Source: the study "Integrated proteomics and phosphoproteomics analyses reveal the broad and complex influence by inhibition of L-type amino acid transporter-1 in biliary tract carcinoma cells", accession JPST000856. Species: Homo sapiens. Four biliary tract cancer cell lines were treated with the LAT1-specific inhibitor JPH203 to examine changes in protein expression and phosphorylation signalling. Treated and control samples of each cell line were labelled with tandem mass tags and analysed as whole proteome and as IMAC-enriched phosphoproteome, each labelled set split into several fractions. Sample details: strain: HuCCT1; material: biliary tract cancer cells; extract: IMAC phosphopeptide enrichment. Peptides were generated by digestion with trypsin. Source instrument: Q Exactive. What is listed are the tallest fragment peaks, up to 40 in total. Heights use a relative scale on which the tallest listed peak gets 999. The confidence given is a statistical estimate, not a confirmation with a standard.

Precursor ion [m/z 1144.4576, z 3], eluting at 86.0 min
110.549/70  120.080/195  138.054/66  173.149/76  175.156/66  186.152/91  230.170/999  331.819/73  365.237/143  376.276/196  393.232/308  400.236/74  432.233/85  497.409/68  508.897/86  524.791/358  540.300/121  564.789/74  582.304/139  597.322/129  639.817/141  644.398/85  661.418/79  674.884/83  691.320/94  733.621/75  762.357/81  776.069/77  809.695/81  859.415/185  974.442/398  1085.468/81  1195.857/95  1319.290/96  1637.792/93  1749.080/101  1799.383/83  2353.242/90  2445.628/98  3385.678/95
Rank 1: (tmt)-YFGFDDLS(ph)ES(ph)EDDEDDDC(cam)QVERK(tmt)
Probability correct: 0.90
Modifications: a TMT 6/10/11-plex tag on the N-terminus, phosphorylation on S8, phosphorylation on S10, carbamidomethylation on C18 and a TMT 6/10/11-plex tag on K23
Mass error: -0.2 ppm
Matched intensity: 60%
Bond coverage: 10 of 22
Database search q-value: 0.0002
Protein's organism: Homo sapiens
Peak labels:
ion	m/z
imm. F	120.080
intact tag	230.170
a1	365.237
y1	376.276
b1	393.232
y6^2+	524.791
b2	540.300
y7^2+	582.304
b3	597.322
y8^2+	639.817
y3	661.418
b5	859.415
b6	974.442